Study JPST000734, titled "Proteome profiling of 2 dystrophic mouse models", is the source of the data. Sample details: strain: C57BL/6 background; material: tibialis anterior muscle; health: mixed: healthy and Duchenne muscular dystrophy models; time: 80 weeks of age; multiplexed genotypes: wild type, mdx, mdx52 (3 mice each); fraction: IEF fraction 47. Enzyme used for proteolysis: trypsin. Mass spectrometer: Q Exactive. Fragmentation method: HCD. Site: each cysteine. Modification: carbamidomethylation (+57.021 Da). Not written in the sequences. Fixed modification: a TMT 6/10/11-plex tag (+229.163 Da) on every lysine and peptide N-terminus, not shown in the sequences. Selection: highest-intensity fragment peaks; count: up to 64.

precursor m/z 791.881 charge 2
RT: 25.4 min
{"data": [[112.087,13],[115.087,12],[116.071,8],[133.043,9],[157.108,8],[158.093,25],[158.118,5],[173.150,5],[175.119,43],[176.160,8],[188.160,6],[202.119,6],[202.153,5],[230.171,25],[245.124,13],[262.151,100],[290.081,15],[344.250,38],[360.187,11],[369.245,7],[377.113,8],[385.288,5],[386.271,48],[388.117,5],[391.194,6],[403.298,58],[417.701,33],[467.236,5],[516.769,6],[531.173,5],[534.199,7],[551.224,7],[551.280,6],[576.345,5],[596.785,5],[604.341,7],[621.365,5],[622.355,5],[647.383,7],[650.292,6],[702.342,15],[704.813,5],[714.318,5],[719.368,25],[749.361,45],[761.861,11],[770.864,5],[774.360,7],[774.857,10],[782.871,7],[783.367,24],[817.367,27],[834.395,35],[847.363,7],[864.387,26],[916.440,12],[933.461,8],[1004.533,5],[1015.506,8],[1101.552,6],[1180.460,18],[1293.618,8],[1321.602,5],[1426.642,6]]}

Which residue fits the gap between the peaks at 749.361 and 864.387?
For a gap of 115.026, the match is aspartate (D), with residue mass 115.027.

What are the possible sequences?
* RW[Dioxidation]DDVVCESR - good

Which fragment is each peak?
  112.087 immonium R-NH3
  133.043 immonium C(cam)
  157.108 y1-H2O
  158.093 y1-NH3
  175.119 y1
  230.171 intact tag
  245.124 y2-NH3
  262.151 y2
  290.081 int(CE)
  377.113 int(CES)
  386.271 b1
  391.194 y3
  467.236 b5^2
  516.769 b6^2
  534.199 y4-NH3
  551.224 y4
  576.345 a2
  596.785 b7^2
  604.341 b2
  650.292 y5
  702.342 b3-NH3
  719.368 b3
  749.361 y6
  782.871 precursor-H2O^2
  783.367 precursor-NH3^2
  817.367 b4-NH3
  834.395 b4
  847.363 y7-NH3
  864.387 y7
  916.440 b5-NH3
  933.461 b5
  1015.506 b6-NH3
  1180.460 y9-NH3
  1293.618 a8
  1321.602 b8

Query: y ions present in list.
y1, y2, y3, y4, y5, y6 and y7.